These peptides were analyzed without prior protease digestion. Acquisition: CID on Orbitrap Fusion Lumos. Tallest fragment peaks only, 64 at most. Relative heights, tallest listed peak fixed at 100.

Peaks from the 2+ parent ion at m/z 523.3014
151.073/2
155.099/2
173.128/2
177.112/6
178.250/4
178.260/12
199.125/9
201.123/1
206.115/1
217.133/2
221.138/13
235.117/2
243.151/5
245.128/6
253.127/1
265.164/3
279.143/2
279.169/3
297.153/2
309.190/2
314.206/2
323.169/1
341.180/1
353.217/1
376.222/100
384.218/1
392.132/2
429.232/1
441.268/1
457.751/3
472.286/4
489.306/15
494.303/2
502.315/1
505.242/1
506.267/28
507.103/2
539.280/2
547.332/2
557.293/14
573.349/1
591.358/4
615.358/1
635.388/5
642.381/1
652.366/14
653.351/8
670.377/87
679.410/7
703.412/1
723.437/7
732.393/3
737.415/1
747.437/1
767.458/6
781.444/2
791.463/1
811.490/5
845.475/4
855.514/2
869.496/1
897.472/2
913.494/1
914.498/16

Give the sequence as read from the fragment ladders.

Precursor (2+) at m/z 523.3014: neutral mass 1044.588 Da.

Starting from water plus a proton (19.018), the y series reads from the C-terminus:
y2 279.169: +260.151 = a gap that could be F + L/I
y3 376.222: +97.053 = P
y4 489.306: +113.084 = L/I
y6 732.393: +243.087 = a gap that could be D + Q, or E + N, or G + W
y7 845.475: +113.082 = L/I
Delta mass, final y ion to intact peptide (MH+): 200.12 = a gap that could be L/I + S, or T + V

Stepping through the b ions from the N-terminus, beginning from a proton (1.007):
b2 201.123: +200.116 = a gap that could be L/I + S, or T + V
b3 314.206: +113.083 = L/I
b4 429.232: +115.026 = D
b5 557.293: +128.061 = Q
b6 670.377: +113.084 = L/I
b8 914.498: +244.121 = a gap that could be F + P, or L/I + M
Subtract the last b ion from the whole peptide (MH+, less water): 113.09 = L/I

Given the precursor mass, the b ion at 914.498 and the y ion at 279.169 break bonds that are 147.06 apart: F

Partial sequence: <gap 200.116>LDQLPFL. Read L as L or I.

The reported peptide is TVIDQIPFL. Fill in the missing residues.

Gap 200.116 -> TV (200.116)
Total: 1044.586 Da calculated, 1044.588 Da from the precursor.

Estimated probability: 0.99
Identified fragments:
* 376.222 = y3
* 670.377 = b6
* 914.498 = b8
* 489.306 = y4
* 652.366 = b6-H2O
* 557.293 = b5
* 653.351 = b6-NH3
* 245.128 = int PF
* 845.475 = y7
* 732.393 = y6
* 279.169 = y2
* 314.206 = b3
* 539.280 = b5-H2O
* 217.133 = int PF-CO
* 173.128 = a2
* 897.472 = b8-NH3
* 201.123 = b2
* 429.232 = b4
* 642.381 = a6